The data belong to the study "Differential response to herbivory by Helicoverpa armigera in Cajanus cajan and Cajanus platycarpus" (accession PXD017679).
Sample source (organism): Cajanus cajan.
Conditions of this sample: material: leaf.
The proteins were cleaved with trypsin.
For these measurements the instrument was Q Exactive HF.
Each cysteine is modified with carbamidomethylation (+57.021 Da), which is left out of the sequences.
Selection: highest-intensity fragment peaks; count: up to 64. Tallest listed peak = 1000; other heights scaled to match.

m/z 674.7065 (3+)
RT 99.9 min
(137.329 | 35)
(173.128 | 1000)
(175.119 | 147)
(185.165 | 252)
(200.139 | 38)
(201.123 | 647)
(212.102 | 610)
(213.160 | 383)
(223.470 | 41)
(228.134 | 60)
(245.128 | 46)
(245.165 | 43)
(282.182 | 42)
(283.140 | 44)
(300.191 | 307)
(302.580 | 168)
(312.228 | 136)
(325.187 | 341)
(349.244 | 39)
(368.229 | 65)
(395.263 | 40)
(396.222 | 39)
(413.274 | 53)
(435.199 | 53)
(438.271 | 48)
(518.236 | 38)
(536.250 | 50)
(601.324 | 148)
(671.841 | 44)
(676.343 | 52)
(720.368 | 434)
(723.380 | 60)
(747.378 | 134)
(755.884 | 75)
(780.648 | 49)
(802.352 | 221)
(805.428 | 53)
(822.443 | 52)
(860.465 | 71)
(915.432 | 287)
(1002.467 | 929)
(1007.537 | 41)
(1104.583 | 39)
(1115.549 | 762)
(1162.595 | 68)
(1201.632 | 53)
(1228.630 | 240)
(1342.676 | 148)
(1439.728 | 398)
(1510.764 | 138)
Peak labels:
173.128 → a(2)
175.119 → y(1)
185.165 → int VL-CO
200.139 → int NI-CO
201.123 → b(2)
212.102 → int PN
213.160 → int VL
228.134 → int NI
282.182 → b(3)-H2O
283.140 → int APN
300.191 → b(3)
312.228 → int VVL
325.187 → int PNI
395.263 → b(4)-H2O
396.222 → int APNI
413.274 → b(4)
438.271 → int PNIL
518.236 → y(4)-H2O
536.250 → y(4)
671.841 → y(11)++
720.368 → y(12)++
747.378 → y(13)-NH3++
755.884 → y(13)++
802.352 → y(6)
805.428 → y(14)++
915.432 → y(7)
1002.467 → y(8)
1115.549 → y(9)
1228.630 → y(10)
1342.676 → y(11)
1439.728 → y(12)
1510.764 → y(13)
Top candidate: TVVLVAPNILSLEHAM[+15.9949]E[+14.0157]R (confidence 85%)
Modified residues: oxidation on M16 and methylation on E17 | Matched intensity: 88% | Backbone bonds with an ion: 13 of 17 | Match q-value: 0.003 | Protein: Carotenoid cleavage dioxygenase 4 (KK1_044934, A0A151QVB4) | Species: Cajanus cajan | Observed mass: 2021.098 Da